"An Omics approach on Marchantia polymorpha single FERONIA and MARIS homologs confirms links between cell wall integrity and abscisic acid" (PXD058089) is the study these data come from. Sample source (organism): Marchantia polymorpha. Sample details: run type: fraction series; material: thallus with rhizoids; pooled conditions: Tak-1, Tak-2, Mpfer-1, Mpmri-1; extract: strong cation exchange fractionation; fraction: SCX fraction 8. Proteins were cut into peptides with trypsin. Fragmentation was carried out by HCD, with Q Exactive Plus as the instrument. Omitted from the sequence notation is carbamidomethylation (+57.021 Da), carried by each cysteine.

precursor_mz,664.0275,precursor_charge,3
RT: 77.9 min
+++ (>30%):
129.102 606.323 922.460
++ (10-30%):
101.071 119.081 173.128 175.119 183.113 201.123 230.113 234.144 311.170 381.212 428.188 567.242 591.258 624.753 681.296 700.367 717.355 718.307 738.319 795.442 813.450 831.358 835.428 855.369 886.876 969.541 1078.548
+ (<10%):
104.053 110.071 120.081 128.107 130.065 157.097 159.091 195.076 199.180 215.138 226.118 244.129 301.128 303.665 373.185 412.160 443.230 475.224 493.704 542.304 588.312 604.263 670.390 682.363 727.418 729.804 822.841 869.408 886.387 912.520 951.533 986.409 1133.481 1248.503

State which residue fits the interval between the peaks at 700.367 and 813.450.
The residue matching the gap of 113.083 is leucine or isoleucine (L/I), residue mass 113.084.

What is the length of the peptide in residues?
Length: 19 residues.

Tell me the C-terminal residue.
Lysine (K)

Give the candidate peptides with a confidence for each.
ELKPTMLVGVSTQPGAFSK
Reliability: confident, 99%

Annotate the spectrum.
- Q immonium, 101.071
- M immonium, 104.053
- F immonium, 120.081
- y1-H2O, 129.102
- a2, 215.138
- int. PGA, 226.118
- y2, 234.144
- int. GVS, 244.129
- y6^2, 303.665
- int. PGAF, 373.185
- y3, 381.212
- int. PTML, 443.230
- y6-H2O, 588.312
- y6, 606.323
- b6-H2O, 682.363
- b6, 700.367
- y7-NH3, 717.355
- b7-H2O, 795.442
- b7, 813.450
- y8, 835.428
- b8, 912.520
- y9, 922.460
- b9-H2O, 951.533
- b9, 969.541
- y11, 1078.548
Likely also present: VTQWNLDFMHNEQGDR, charge 3, m/z 663.97; its peaks: y1 175.119, b2 201.123, y4 475.224, y5 604.263, y6 718.307, y7 855.369, y8 986.409, y9 1133.481, y10 1248.503